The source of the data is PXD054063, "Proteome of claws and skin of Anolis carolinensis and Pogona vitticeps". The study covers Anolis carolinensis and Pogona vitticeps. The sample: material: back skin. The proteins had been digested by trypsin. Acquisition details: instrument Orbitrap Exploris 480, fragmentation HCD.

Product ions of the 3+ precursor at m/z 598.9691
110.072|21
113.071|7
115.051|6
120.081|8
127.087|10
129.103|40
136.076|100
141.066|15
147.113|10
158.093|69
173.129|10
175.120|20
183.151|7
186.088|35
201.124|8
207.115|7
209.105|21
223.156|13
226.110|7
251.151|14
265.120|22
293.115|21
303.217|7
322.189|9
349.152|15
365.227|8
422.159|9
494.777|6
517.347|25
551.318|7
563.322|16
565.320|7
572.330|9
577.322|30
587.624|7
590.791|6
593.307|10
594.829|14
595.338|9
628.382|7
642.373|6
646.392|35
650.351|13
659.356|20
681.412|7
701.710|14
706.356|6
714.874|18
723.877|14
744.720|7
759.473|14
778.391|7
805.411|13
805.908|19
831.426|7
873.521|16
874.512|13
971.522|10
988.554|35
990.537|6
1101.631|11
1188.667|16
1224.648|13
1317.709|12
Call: NAYEESLDNLETIKR (confidence 0.50) or NAYEESLDNLETLKR (confidence 0.50)
Neutral mass: 1793.885 Da
Fragment assignments (top candidate):
175.120	y1
303.217	y2
517.347	y4
646.392	y5
759.473	y6
873.521	y7
988.554	y8
494.777	y8++
1101.631	y9
551.318	y9++
1188.667	y10
594.829	y10++
1317.709	y11
659.356	y11++
723.877	y12++
805.411	y13++
186.088	b2
349.152	b3
628.382	y5-H2O
971.522	y8-NH3
650.351	y11-H2O++
714.874	y12-H2O++
158.093	a2
173.129	internal SL-CO
201.124	internal SL
265.120	internal YE-CO
293.115	internal YE
422.159	internal YEE
136.076	imm(Y)
805.908	y13++ M+1
Apparently also in the isolation window: AHIHIPSDMINHVLAK, 3+, precursor 599.33. Ions: y1 147.113, b2 209.105, b3 322.189, b5 572.330, y6 681.412, y11 1224.648